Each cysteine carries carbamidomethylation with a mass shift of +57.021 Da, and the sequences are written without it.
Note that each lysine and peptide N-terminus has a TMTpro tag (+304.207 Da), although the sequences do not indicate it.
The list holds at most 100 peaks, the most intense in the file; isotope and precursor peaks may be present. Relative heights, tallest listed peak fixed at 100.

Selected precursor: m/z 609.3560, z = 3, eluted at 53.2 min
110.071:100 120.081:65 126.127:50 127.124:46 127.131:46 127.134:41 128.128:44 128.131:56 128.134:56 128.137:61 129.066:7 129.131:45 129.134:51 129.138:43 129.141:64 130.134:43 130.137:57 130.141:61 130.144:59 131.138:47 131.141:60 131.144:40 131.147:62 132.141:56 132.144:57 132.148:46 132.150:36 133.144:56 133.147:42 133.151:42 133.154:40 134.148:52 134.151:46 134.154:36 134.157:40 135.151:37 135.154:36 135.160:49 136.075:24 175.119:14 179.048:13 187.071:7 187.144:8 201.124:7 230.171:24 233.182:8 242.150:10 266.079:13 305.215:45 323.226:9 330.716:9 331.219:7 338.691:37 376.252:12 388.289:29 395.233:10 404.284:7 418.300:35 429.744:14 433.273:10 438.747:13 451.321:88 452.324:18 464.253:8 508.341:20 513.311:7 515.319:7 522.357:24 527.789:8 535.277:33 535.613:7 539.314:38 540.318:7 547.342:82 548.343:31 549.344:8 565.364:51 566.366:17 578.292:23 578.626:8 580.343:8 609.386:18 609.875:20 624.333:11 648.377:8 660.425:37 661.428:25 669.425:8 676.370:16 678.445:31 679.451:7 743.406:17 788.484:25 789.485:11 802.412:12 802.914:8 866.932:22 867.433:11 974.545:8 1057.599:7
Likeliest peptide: LELQADSSLNK
Confidence: 0.99
Also possible: nothing close
PTMs: only the fixed ones
Calculated monoisotopic mass: 1825.0442 Da
Share of listed intensity explained: 73%
Backbone bonds with an ion: 8 of 10
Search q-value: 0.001
Source protein: Centrosomal protein of 290 kDa (CEP290, O15078)
Observed mass: 1825.046 Da
Residues whose order the peaks leave open: A5-D6
Annotation:
- 451.32: y1
- 565.36: y2
- 678.45: y3
- 418.30: b1
- 547.34: b2
- 660.43: b3
- 788.48: b4
- 974.55: b6
- 305.22: cleaved tag
- 126.13: tag reporter
- 127.12: tag reporter
- 127.13: tag reporter
- 127.13: tag reporter
- 128.13: tag reporter
- 128.13: tag reporter
- 128.13: tag reporter
- 128.14: tag reporter
- 129.13: tag reporter
- 129.13: tag reporter
- 129.14: tag reporter
- 129.14: tag reporter
- 130.13: tag reporter
- 130.14: tag reporter
- 130.14: tag reporter
- 130.14: tag reporter
- 131.14: tag reporter
- 131.14: tag reporter
- 131.14: tag reporter
- 131.15: tag reporter
- 132.14: tag reporter
- 132.14: tag reporter
- 132.15: tag reporter
- 132.15: tag reporter
- 133.14: tag reporter
- 133.15: tag reporter
- 133.15: tag reporter
- 133.15: tag reporter
- 134.15: tag reporter
- 134.15: tag reporter
- 134.15: tag reporter
- 134.16: tag reporter
- 135.15: tag reporter
- 135.15: tag reporter
- 135.16: tag reporter
- 452.32: y1 13C
- 548.34: b2 13C
- 549.34: b2 13C2
- 566.37: y2 13C
- 661.43: b3 13C
- 679.45: y3 13C
- 789.49: b4 13C

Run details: The sample was obtained from Homo sapiens. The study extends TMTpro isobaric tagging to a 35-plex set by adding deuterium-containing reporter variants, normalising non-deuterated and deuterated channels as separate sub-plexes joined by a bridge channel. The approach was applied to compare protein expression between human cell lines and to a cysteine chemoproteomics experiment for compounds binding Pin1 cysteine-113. The sample: material: cells. Peptides were generated by digestion with trypsin. Fragmentation: HCD.